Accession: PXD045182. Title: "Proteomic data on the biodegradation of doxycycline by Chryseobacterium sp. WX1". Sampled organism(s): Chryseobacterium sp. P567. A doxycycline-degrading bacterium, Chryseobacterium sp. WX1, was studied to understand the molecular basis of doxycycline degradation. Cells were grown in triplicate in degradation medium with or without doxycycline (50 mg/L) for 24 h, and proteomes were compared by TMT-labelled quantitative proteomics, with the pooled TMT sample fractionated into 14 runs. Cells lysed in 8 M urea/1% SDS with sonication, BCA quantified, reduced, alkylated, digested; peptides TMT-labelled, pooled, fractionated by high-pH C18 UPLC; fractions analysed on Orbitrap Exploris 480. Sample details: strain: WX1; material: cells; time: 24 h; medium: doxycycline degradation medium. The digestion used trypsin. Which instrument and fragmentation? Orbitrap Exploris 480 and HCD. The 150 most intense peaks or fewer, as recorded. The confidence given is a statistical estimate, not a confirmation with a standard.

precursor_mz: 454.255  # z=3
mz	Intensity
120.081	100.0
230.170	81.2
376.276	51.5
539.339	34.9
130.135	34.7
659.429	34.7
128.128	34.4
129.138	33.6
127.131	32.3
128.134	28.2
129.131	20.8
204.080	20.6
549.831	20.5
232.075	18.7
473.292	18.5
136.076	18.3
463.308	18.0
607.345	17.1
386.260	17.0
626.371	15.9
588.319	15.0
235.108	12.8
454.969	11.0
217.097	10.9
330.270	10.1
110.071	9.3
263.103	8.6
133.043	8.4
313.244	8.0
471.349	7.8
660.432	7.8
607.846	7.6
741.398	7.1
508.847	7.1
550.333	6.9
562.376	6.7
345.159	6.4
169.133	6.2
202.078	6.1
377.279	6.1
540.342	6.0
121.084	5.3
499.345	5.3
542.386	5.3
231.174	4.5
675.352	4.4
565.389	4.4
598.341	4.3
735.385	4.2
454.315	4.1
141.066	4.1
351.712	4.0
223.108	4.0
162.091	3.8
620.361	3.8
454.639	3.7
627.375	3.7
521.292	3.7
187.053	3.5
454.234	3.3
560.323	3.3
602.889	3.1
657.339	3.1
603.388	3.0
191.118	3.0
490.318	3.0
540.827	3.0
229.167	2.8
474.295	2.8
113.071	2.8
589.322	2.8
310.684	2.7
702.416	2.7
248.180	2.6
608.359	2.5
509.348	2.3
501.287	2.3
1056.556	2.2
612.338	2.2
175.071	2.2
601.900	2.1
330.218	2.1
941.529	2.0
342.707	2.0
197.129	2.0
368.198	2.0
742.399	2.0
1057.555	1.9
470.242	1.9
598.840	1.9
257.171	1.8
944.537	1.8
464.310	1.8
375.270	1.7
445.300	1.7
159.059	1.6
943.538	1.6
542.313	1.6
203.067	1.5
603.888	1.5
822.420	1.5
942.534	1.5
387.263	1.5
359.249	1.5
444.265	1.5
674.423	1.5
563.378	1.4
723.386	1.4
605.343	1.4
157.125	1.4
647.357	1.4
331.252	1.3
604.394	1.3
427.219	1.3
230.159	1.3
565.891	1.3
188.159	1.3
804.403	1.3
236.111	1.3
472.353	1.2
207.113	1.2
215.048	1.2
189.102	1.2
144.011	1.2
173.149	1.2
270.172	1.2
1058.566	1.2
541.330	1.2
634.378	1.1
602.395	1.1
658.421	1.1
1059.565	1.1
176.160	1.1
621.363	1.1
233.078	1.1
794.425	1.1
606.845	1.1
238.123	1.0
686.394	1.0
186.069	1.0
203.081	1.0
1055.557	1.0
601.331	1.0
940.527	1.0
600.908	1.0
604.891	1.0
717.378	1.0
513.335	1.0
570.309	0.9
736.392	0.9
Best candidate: FDK[TMT6plex]DSYK[TMT6plex] (very strong)
Elemental formula: C57[13C]8H99N11[15N]2O18
Calculated monoisotopic mass: 1359.7440 Da
Bonds covered: 6 of 6
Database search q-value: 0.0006
Order not shown by the fragments: none
Identified fragments:
y1 376.276
y2 539.339
y2(2+) 270.172
y3 626.371
y4 741.398
y5(2+) 549.831
y6(2+) 607.345
b2 263.103
b3 620.361
b3(2+) 310.684
b4 735.385
b4(2+) 368.198
b5 822.420
y1-NH3 359.249
y3-H2O 608.359
y4-H2O 723.386
y5-H2O(2+) 540.827
y6-H2O(2+) 598.341
b4-H2O 717.378
b5-H2O 804.403
a2 235.108
a5 794.425
internal DS-CO 175.071
internal DS 203.067
internal DK[TMT6plex]-CO 445.300
internal DK[TMT6plex] 473.292
internal K[TMT6plex]DS-H2O 542.313
internal K[TMT6plex]DS 560.323
internal DK[TMT6plex]D 588.319
internal DK[TMT6plex]DS 675.352
imm F 120.081
imm Y 136.076
cleaved tag 230.170
tag reporter 127.131
tag reporter 128.128
tag reporter 128.134
tag reporter 129.131
tag reporter 129.138
tag reporter 130.135
imm F isotope 121.084
cleaved tag isotope 231.174
a2 isotope 236.111
y1 isotope 377.279
internal DK[TMT6plex] isotope 474.295
y2 isotope 540.342
y5-H2O(2+) isotope 541.330
y5(2+) isotope 550.333
internal DK[TMT6plex]D isotope 589.322
y6-H2O(2+) isotope 598.840
y6(2+) isotope 607.846
b3 isotope 621.363
y3 isotope 627.375
b4 isotope 736.392
y4 isotope 742.399